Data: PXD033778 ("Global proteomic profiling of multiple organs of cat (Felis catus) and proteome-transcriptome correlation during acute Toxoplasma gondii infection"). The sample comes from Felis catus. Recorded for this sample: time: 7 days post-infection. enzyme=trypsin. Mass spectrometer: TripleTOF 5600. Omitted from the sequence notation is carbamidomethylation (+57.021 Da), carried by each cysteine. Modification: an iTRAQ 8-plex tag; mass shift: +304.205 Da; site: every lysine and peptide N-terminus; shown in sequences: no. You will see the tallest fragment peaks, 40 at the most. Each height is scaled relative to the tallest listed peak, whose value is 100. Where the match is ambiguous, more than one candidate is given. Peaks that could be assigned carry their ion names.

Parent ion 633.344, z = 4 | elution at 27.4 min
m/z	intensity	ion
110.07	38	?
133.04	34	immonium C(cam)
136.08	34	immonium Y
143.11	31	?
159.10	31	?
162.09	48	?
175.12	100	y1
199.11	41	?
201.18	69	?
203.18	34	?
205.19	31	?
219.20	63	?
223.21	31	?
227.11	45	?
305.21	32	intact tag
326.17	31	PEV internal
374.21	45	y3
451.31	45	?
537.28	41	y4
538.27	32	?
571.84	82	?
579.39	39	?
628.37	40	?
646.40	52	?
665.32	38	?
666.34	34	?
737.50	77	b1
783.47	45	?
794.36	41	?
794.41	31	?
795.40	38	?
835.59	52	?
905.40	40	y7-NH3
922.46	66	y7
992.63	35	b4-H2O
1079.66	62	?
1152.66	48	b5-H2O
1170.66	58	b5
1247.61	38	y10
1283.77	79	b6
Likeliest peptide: KVSSCIPEVQEQYAQR (confidence 0.90)
Chemical formula: C95[13C]14H180N30[15N]2O34S | Monoisotopic mass: 2529.3471 Da | Matched intensity: 41% | Bond coverage: 7 of 15 | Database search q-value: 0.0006 | Protein: WH2 domain-containing protein (A0ABI7XFK7) | Residues: 107-122 | Residues the ladder does not order: V2-C5, P7-V9, Q10-Q12, A14-Q15